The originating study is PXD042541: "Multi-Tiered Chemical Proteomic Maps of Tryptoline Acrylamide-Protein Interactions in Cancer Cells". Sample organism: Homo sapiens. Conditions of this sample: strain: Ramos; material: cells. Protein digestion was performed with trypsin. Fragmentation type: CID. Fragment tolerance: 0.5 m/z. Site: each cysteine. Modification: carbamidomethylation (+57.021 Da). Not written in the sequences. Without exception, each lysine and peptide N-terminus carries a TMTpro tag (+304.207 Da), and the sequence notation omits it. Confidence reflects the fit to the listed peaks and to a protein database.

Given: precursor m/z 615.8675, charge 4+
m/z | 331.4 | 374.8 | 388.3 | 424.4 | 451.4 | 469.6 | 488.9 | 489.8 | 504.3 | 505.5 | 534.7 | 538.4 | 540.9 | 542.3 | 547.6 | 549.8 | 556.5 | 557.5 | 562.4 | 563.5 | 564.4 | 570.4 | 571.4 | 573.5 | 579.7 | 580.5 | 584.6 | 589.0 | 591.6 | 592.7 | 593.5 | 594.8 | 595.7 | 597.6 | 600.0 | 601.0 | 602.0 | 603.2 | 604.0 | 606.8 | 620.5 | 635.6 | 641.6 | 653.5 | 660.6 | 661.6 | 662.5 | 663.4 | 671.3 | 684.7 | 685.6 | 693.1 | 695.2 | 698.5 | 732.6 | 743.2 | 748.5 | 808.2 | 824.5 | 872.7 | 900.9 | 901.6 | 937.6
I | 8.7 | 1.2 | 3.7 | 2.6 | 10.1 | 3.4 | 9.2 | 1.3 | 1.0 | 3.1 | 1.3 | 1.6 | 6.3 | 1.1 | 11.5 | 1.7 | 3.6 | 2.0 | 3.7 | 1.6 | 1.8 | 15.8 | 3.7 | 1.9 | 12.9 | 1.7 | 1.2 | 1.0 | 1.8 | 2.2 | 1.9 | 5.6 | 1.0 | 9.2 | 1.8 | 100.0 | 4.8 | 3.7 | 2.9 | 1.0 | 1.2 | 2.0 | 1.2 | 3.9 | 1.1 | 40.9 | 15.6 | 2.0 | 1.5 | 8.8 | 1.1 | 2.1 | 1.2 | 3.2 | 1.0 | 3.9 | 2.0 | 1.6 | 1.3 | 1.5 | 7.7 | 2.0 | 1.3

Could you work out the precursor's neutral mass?
2459.441 Da, the result of (m/z minus 1.00728) times 4.

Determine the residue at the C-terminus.
Residue: lysine (K).

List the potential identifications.
HLYEEYVEKPLK (firm, 99%)

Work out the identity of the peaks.
331.4: y3^2 | 424.4: b4^2 | 451.4: y1 | 488.9: b5^2 | 547.6: y4^2 | 570.4: b6^2 | 601.0: b9^3 | 661.6: y3 or y6^2 | 684.7: b8^2 | 743.2: y7^2